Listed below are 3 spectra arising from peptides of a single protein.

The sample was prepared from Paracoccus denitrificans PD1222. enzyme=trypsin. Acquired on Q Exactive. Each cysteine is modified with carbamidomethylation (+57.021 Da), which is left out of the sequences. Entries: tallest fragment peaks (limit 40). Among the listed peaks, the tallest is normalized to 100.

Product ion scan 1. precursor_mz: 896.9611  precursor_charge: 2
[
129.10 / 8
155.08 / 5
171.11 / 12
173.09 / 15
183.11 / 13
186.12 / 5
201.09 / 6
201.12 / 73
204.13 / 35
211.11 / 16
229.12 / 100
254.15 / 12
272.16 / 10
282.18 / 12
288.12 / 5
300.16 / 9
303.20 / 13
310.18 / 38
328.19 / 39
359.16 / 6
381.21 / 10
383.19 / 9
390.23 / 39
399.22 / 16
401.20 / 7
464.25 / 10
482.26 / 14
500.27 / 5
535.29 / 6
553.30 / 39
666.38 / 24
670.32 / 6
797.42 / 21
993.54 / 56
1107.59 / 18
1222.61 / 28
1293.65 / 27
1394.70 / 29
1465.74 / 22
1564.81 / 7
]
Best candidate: EVVATADNPVMLYSVGK (confidence 99%)
Peak annotations: 204.13: y(2), 303.20: y(3), 390.23: y(4), 553.30: y(5), 666.38: y(6), 797.42: y(7), 993.54: y(9), 1107.59: y(10), 1222.61: y(11), 1293.65: y(12), 1394.70: y(13), 1465.74: y(14), 1564.81: y(15), 229.12: b(2), 328.19: b(3), 399.22: b(4), 500.27: b(5), 129.10: y(1)-H2O, 186.12: y(2)-H2O, 535.29: y(5)-H2O, 211.11: b(2)-H2O, 310.18: b(3)-H2O, 381.21: b(4)-H2O, 482.26: b(5)-H2O, 201.12: a(2), 155.08: internal AT-H2O, 171.11: internal VA, 173.09: internal AT, 254.15: internal VAT-H2O, 272.16: internal VAT, 288.12: internal TAD, 359.16: internal ATAD

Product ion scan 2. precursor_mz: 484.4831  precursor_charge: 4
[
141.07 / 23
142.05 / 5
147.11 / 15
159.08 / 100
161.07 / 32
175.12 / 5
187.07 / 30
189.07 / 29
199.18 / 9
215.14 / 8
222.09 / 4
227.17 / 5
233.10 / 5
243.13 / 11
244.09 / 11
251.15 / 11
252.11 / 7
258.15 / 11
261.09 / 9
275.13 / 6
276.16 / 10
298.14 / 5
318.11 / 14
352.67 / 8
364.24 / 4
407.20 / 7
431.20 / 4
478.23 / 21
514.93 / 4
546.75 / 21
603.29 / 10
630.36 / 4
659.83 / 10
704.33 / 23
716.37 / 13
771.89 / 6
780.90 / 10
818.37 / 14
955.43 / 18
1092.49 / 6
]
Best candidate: DAGMELIIHHNPEAMEK (confidence 99%)
Peak annotations: 147.11: y(1), 276.16: y(2), 407.20: y(3), 704.33: y(6), 352.67: y(6)++, 818.37: y(7), 955.43: y(8), 1092.49: y(9), 546.75: y(9)++, 603.29: y(10)++, 659.83: y(11)++, 716.37: y(12)++, 780.90: y(13)++, 187.07: b(2), 244.09: b(3), 258.15: y(2)-H2O, 771.89: y(13)-H2O++, 159.08: a(2), 161.07: internal GM-CO, 189.07: internal GM, 199.18: internal LI-CO, 215.14: internal EL-CO, 227.17: internal LI, 233.10: internal ME-CO, 243.13: internal EL, 251.15: internal IH, 252.11: internal HN, 261.09: internal ME, 275.13: internal HH, 298.14: internal PEA, 318.11: internal GME, 364.24: internal IIH, 431.20: internal GMEL

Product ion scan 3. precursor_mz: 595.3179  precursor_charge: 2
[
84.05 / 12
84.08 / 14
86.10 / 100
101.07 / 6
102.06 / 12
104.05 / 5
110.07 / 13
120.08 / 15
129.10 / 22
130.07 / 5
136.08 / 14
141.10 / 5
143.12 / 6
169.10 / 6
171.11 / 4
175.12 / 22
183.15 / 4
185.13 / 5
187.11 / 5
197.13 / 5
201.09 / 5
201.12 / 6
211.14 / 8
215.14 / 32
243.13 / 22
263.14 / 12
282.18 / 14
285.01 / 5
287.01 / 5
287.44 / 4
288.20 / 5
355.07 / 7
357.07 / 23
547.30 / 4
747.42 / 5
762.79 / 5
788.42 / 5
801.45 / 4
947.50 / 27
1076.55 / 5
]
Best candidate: LEAESIQIMR (confidence 99%)
Peak annotations: 175.12: y(1), 547.30: y(4), 747.42: y(6), 947.50: y(8), 1076.55: y(9), 243.13: b(2), 215.14: a(2), 201.09: internal EA, 201.12: internal SI, 84.05: imm. E-H2O, 86.10: imm. L/I, 101.07: imm. Q, 102.06: imm. E, 104.05: imm. M

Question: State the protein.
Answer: Sulfate adenylyltransferase subunit 2 (cysD, A1BAB5).

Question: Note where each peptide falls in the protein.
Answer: LEAESIQIMR (22-31), EVVATADNPVMLYSVGK (32-48), DAGMELIIHHNPEAMEK (92-108).

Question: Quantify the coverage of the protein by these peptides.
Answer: The protein has 311 residues and they cover 44 of them (14%).